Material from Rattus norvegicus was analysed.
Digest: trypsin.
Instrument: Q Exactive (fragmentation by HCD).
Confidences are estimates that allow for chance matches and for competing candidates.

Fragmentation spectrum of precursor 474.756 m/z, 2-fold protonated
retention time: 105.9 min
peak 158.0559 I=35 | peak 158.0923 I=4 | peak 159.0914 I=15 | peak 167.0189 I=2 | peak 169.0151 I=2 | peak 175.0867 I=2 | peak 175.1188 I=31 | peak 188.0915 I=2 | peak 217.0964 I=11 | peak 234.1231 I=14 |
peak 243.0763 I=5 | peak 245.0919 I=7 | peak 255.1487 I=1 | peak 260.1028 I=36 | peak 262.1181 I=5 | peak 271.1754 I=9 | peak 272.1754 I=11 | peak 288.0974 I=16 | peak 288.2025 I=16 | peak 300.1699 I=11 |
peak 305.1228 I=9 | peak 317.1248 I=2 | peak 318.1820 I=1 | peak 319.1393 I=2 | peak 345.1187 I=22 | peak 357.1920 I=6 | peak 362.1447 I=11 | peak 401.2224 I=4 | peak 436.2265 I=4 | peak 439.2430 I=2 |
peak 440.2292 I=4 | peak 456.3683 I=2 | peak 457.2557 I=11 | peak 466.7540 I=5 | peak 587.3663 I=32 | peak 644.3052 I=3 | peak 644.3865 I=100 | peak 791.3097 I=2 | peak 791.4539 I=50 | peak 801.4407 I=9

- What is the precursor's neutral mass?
  Neutral mass: 947.497 Da; formula: (m/z − 1.00728) × 2.

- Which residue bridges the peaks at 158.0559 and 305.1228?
  The interval measures 147.0669 and matches phenylalanine (F), residue mass 147.0684.

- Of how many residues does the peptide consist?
  It contains 7 residues.

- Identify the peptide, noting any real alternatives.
  1) [Carbamyl]-NFGIWLR (85%)

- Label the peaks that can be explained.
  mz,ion
644.39,y5
791.45,y6
158.06,b1
587.37,y4
175.12,y1
345.12,b3-NH3
288.10,b2-NH3
288.20,y2
159.09,imm. W
362.14,b3
457.26,y3-NH3
272.18,internal IW-CO
300.17,internal IW
305.12,b2
271.18,y2-NH3
357.19,internal GIW
158.09,y1-NH3
318.18,internal FGI